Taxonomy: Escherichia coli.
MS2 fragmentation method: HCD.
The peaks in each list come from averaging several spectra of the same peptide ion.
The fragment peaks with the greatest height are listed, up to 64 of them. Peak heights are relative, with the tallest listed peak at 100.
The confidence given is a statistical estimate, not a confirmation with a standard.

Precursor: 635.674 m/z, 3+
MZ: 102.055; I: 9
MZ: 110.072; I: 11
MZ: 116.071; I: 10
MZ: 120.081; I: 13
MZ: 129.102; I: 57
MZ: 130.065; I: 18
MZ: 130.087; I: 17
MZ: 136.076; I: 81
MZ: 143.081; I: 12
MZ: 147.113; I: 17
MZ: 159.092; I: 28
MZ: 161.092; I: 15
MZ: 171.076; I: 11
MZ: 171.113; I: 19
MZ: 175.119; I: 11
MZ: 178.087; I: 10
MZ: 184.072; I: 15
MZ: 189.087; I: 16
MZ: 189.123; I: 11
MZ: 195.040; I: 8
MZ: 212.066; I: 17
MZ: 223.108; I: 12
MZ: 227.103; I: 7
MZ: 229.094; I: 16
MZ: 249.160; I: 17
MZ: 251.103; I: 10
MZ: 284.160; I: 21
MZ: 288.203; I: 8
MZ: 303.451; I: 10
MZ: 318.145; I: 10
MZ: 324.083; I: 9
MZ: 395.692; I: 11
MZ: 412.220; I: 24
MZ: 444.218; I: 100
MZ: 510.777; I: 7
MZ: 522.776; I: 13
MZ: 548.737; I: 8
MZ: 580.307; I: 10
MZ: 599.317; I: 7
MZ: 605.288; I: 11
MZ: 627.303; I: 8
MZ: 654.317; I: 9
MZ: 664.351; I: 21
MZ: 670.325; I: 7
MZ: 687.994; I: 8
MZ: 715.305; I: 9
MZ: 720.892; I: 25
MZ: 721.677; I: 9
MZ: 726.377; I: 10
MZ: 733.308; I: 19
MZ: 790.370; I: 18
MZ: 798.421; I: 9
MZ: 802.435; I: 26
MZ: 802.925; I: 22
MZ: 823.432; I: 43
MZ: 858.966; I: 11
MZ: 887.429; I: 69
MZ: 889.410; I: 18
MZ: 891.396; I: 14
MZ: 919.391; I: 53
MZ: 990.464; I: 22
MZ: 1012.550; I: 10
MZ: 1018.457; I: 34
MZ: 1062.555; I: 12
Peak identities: 147.113 [y1] | 670.325 [y6] | 798.421 [y7] | 1012.550 [y9] | 664.351 [y12^2] | 720.892 [y13^2] | 858.966 [y15^2] | 189.087 [b2] | 129.102 [y1-H2O] | 130.087 [y1-NH3] | 171.076 [b2-H2O] | 284.160 [b3-H2O] | 161.092 [a2] | 110.072 [Imm-H] | 136.076 [Imm-Y]
Putative peptide: STLYLSDITIKTNGHNK - 0.99
Chemical formula: C83H137N23O28; Intensity explained: 27%; Bonds covered: 7 of 16